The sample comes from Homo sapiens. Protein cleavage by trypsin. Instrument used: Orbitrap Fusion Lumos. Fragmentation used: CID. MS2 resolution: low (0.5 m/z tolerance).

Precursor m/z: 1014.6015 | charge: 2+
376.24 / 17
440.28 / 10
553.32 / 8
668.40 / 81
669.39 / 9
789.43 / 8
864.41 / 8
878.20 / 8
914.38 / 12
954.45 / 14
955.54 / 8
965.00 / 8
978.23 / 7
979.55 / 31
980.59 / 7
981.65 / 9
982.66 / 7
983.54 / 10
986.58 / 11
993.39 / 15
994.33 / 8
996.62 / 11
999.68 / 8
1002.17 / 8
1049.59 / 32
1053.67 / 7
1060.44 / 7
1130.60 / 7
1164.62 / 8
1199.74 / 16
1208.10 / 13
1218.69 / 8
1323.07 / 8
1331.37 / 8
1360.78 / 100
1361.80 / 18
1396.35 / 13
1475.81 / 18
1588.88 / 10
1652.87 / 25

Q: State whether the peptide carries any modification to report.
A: Yes. To report: a TMT 6/10/11-plex tag on the N-terminus and a TMT 6/10/11-plex tag on K14.

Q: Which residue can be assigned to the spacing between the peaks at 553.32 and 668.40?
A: Gap 115.08: aspartate (D), residue mass 115.03.

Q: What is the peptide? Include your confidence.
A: [+229.1629]-PILDPVDFLGLQDK[+229.1629] (0.99)

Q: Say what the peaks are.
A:
  376.24 y1
  789.43 y5
  1049.59 y7
  1164.62 y8
  1360.78 y10
  1475.81 y11
  1588.88 y12
  440.28 b2
  553.32 b3
  668.40 b4
  864.41 b6
  979.55 b7
  1652.87 b13
  669.39 b4+i
  980.59 b7+i
  1361.80 y10+i

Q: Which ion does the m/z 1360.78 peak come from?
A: The identity of the m/z 1360.78 peak is y10: the last 10 residues (PVDFLGLQDK), charge 1+.

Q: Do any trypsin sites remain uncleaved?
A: No, none.

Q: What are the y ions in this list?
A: y1, y5, y7, y8, y10, y11 and y12.

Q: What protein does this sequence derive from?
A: NADPH:adrenodoxin oxidoreductase, mitochondrial (FDXR, P22570), residues 252 to 265.